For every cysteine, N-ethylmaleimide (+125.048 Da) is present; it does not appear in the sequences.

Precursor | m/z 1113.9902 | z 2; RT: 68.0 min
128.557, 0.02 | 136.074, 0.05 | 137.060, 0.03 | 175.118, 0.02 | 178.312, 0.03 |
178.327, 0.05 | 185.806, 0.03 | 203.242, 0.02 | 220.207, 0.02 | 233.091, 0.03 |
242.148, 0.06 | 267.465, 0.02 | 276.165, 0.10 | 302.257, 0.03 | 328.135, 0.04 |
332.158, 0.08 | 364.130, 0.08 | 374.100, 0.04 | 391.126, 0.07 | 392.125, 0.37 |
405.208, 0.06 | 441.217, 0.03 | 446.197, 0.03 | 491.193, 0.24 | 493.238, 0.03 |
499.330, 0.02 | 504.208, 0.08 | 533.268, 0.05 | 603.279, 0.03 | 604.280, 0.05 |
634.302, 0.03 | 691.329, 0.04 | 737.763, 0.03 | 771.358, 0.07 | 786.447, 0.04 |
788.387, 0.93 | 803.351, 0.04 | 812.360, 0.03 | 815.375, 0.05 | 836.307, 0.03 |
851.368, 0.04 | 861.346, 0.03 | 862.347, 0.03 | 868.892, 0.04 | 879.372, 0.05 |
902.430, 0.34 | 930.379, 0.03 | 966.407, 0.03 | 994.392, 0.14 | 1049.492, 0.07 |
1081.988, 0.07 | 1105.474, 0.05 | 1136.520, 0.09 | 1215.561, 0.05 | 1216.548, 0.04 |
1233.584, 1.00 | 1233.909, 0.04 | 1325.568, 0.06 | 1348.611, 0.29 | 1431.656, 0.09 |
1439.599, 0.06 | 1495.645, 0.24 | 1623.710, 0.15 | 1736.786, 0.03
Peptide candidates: {"YCVLQM(+15.99)DPSFNPGTQETR": "99%"}
PTMs: oxidation on M6
Monoisotopic mass: 2225.9722 Da
Explained intensity: 88%
Bonds covered: 15 of 17
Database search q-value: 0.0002
Measured neutral mass: 2225.966 Da
Peak labels: y(11)+ at 1233.58 | y(7)+ at 788.39 | b(2)+ at 392.13 | y(8)+ at 902.43 | y(12)+ at 1348.61 | y(13)+ at 1495.65 | b(3)+ at 491.19 | y(14)+ at 1623.71 | b(7)+ at 994.39 | y(2)+ at 276.17 | y(13)-CH4SO+ at 1431.66 | y(10)+ at 1136.52 | int(PSF) at 332.16 | int(LQM(+15.99)D) at 504.21 | a(2)+ at 364.13 | y(9)+ at 1049.49 | int(QM(+15.99)D) at 391.13 | precursor-CH4SO++ at 1081.99 | y(7)-NH3+ at 771.36 | b(11)+ at 1439.60 | y(3)+ at 405.21 | int(LQ) at 242.15 | b(10)+ at 1325.57 | b(6)+ at 879.37 | y(4)+ at 533.27 | precursor-NH3++ at 1105.47 | y(11)-H2O+ at 1215.56 | b(4)+ at 604.28 | immonium Y at 136.07 | b(6)-CH4SO+ at 815.38 | y(6)+ at 691.33 | y(15)++ at 868.89 | y(14)-H2O++ at 803.35 | y(11)-NH3+ at 1216.55 | y(15)+ at 1736.79 | a(7)+ at 966.41 | b(6)-NH3+ at 862.35 | y(14)++ at 812.36 | int(CVL) at 441.22 | y(1)+ at 175.12

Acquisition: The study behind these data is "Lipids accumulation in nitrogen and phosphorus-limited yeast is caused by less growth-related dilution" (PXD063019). Species in the dataset: Yarrowia lipolytica and Rhodotorula toruloides. Conditions of this sample: strain: IFO0880; material: cells; method: label-free data-dependent acquisition, Orbitrap Fusion Lumos. The sample was digested using trypsin. Ions fragmented via HCD.